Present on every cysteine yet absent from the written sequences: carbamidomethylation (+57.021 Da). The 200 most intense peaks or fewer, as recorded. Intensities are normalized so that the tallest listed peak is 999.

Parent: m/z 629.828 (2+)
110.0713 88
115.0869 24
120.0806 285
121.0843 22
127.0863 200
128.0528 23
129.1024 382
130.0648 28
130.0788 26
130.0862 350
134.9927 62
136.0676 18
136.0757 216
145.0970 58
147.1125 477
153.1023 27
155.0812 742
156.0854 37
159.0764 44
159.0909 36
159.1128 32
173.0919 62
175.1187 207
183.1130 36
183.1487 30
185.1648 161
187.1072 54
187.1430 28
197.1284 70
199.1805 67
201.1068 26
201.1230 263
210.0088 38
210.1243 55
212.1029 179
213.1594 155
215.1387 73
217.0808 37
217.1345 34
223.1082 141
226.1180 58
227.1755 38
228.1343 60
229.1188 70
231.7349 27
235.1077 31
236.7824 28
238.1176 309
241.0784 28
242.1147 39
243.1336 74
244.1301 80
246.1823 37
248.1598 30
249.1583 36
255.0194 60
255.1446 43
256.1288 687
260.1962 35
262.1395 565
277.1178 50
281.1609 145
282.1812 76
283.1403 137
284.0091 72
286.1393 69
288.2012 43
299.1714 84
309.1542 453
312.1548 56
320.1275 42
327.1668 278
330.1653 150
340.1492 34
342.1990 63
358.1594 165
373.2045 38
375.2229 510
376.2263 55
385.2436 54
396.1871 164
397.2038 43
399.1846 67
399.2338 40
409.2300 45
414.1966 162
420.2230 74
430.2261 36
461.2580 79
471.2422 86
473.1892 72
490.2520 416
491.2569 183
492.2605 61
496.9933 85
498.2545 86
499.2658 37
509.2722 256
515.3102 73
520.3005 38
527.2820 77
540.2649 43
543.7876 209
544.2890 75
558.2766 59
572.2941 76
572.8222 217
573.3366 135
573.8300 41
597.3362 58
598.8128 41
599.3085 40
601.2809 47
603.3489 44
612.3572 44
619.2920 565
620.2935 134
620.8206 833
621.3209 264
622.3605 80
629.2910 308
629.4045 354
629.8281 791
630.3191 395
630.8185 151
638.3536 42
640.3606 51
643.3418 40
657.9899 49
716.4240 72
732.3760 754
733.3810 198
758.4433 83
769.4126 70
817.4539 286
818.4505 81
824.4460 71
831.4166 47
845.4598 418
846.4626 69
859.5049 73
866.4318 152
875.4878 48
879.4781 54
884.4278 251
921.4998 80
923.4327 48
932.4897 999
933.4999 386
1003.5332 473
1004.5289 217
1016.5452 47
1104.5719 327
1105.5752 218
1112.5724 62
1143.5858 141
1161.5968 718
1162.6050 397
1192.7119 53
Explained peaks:
147.1125	y1 +K
262.1395	y2 +D
375.2229	y3 +I
490.2520	y4 +D
619.2920	y5 +E
732.3760	y6 +I
845.4598	y7 +L
932.4897	y8 +S
1003.5332	y9 +A
1104.5719	y10 +T
1161.5968	y11 +G
155.0812	b2 +PG
256.1288	b3 +T
327.1668	b4 +A
414.1966	b5 +S
527.2820	b6 +L
640.3606	b7 +I
769.4126	b8 +E
884.4278	b9 +D
129.1024	y1-H2O
130.0862	y1-NH3
244.1301	y2-H2O
601.2809	y5-H2O
543.7876	y10-H2O++
1143.5858	y11-H2O
572.2941	y11-H2O++
238.1176	b3-H2O
309.1542	b4-H2O
396.1871	b5-H2O
509.2722	b6-H2O
622.3605	b7-H2O
866.4318	b9-H2O
127.0863	a2
228.1343	a3
299.1714	a4
620.8206	precursor-H2O++
629.8281	precursor++
145.0970	internal TA-CO
159.0764	internal GT
173.0919	internal TA
183.1130	internal SL-H2O
199.1805	internal LI-CO
201.1230	internal SL
215.1387	internal IE-CO
227.1755	internal LI
229.1188	internal DI
243.1336	internal IE
340.1492	internal IED-H2O
358.1594	internal IED
373.2045	internal TASL
385.2436	internal ASLI
471.2422	internal LIED
473.1892	internal EDID
156.0854	b2 iso1
376.2263	y3 iso1
491.2569	y4 iso1
492.2605	y4 iso2
544.2890	y10-H2O++ iso1
620.2935	y5 iso1
621.3209	precursor-H2O++ iso1
733.3810	y6 iso1
846.4626	y7 iso1
933.4999	y8 iso1
1004.5289	y9 iso1
1105.5752	y10 iso1
1162.6050	y11 iso1
Ranked matches:
1. PGTASLIEDIDK, secure, 99%
Modifications: none
Calculated monoisotopic mass: 1257.6452 Da
Matched intensity: 70%
Backbone bonds with an ion: 11 of 11
Species: Homo sapiens
Residues the ladder does not order: none

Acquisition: Source species: Homo sapiens. The fragmentation method was HCD.